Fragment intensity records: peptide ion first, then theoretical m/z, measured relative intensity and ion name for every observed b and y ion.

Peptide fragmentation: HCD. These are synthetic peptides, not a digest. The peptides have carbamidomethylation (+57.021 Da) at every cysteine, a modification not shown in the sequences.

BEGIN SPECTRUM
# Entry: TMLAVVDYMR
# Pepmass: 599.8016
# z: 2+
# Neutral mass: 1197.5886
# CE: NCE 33
       m/z  intensity assignment
   175.119        452         y1
   233.095        617         b2
   346.180        269         b3
   417.217         76         b4
   469.223        484         y3
   584.250        279         y4
   615.353         38         b6
   683.318        516         y5
   782.387        680         y6
   853.424       1000         y7
   966.508        942         y8
END SPECTRUM

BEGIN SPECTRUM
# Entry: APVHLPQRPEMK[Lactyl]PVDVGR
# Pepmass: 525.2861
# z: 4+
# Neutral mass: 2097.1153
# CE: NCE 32
       m/z  intensity assignment
   166.108          8     y3(2+)
   169.097        160         b2
   175.119        174         y1
   223.622         16     y4(2+)
   232.140        186         y2
   268.166        254         b3
   321.682        149     y6(2+)
   331.209        536         y3
   405.224         97         b4
   446.236       1000         y4
   487.260         29     y8(2+)
   518.309        217         b5
   518.613         67    b13(3+)
   545.304        195         y5
   551.636         35    b14(3+)
   563.312        126    b10(2+)
   628.832        119    b11(2+)
   642.357        462         y6
   678.359         64    y11(2+)
   728.890        375    b12(2+)
   743.420          8         b7
   790.914        130    y13(2+)
   847.456         37    y14(2+)
   884.464         28    b15(2+)
   899.521         30         b8
END SPECTRUM

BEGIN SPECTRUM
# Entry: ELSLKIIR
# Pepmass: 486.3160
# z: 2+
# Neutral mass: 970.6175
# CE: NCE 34
       m/z  intensity assignment
   175.119       1000         y1
   243.134        866         b2
   330.166        546         b3
   443.250        541         b4
END SPECTRUM

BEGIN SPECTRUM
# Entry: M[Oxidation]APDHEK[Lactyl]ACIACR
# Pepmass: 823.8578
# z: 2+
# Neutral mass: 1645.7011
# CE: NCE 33
       m/z  intensity assignment
   175.119        459         y1
   219.080        409         b2
   316.133         61         b3
   431.159         71         b4
   568.218        213         b5
   666.295       1000    y10(2+)
   697.261        177         b6
   714.822         86    y11(2+)
   897.377        147         b7
   968.414        142         b8
  1331.583        683        y10
END SPECTRUM

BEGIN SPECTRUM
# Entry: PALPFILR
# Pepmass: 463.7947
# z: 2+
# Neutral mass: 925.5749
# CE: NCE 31
       m/z  intensity assignment
   169.097        945         b2
   175.119         69         y1
   274.681          5     y4(2+)
   282.181        129         b3
   288.203         27         y2
   323.208        101     y5(2+)
   379.234         56         b4
   379.750          9     y6(2+)
   401.287         10         y3
   415.268          4     y7(2+)
   548.355         73         y4
   639.386         14         b6
   645.408       1000         y5
   758.492        227         y6
   829.529        177         y7
END SPECTRUM